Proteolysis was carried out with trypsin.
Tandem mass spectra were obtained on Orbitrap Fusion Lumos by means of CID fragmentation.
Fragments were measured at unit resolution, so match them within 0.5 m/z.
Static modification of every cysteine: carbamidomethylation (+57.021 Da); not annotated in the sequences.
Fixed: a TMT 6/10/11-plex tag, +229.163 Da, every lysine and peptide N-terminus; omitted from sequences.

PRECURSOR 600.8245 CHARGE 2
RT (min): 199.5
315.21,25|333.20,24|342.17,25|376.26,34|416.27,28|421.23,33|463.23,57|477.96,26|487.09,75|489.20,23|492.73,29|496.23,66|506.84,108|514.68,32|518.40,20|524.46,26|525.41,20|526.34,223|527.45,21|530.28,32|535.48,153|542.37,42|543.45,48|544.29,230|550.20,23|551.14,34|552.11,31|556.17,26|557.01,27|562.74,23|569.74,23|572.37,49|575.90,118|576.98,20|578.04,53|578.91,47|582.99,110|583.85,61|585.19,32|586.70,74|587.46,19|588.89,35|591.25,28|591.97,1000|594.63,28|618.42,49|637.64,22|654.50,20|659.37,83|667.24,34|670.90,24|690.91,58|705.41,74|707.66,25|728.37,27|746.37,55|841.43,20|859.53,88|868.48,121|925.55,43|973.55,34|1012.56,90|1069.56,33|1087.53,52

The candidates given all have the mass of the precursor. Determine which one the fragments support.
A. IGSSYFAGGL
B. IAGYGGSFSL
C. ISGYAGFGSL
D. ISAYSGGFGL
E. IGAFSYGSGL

Answer E: IGAFSYGSGL. Matching b and y ions: 3 for A, 2 for B, 4 for C, 2 for D and 9 for E.

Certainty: 99%
Fragment assignments:
parent-H2O^2: 591.97
b6: 868.48
b8: 1012.56
b5: 705.41
y5: 496.23
b4: 618.42
b7: 925.55
b9: 1069.56
y4: 333.20